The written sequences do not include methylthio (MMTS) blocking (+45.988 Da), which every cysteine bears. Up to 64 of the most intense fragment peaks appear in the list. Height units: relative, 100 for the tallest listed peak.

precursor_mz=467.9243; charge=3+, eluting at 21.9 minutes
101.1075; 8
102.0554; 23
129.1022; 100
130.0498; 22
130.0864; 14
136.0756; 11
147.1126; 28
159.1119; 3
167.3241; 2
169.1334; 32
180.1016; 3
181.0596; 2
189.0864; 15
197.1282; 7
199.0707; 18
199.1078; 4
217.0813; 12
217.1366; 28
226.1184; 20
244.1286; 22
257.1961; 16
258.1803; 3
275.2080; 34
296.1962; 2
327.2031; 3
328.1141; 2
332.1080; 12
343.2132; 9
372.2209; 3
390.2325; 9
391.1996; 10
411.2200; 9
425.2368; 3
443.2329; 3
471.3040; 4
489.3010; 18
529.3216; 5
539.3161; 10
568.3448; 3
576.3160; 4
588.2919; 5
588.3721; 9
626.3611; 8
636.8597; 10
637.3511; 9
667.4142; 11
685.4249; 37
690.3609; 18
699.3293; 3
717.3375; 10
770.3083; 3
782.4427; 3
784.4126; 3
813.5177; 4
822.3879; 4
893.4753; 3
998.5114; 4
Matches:
* [Acetyl]-SSEDKKPVVDKK - near certain, 99%
Modified residues: acetylation on the N-terminus
Bonds covered: 10 of 11
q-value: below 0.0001
Source protein: Ran-specific GTPase-activating protein 1 (YRB1, P41920)
Precursor neutral mass: 1400.751 Da
Order not shown by the fragments: E3-D4
Ions assigned: 147.1126 [y1], 275.2080 [y2], 390.2325 [y3], 489.3010 [y4], 588.3721 [y5], 685.4249 [y6], 343.2132 [y6^2+], 813.5177 [y7], 471.3040 [y8^2+], 636.8597 [y11^2+], 130.0498 [b1], 217.0813 [b2], 717.3375 [b6], 129.1022 [y1-18], 130.0864 [y1-17], 257.1961 [y2-18], 258.1803 [y2-17], 372.2209 [y3-18], 667.4142 [y6-18], 199.0707 [b2-18], 328.1141 [b3-18], 699.3293 [b6-18], 102.0554 [a1], 189.0864 [a2], 169.1334 [internal PV-28], 197.1282 [internal PV], 244.1286 [internal DK], 296.1962 [internal PVV], 332.1080 [internal SED], 411.2200 [internal PVVD], 539.3161 [internal PVVDK], 101.1075 [imm K]

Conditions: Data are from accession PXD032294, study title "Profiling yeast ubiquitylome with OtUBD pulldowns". The sample material stems from Saccharomyces cerevisiae. Experimental condition: material: whole cell lysate, affinity pulldown eluate; medium: YPD; time: mid-exponential phase. Enzyme: trypsin. Acquired on Q Exactive.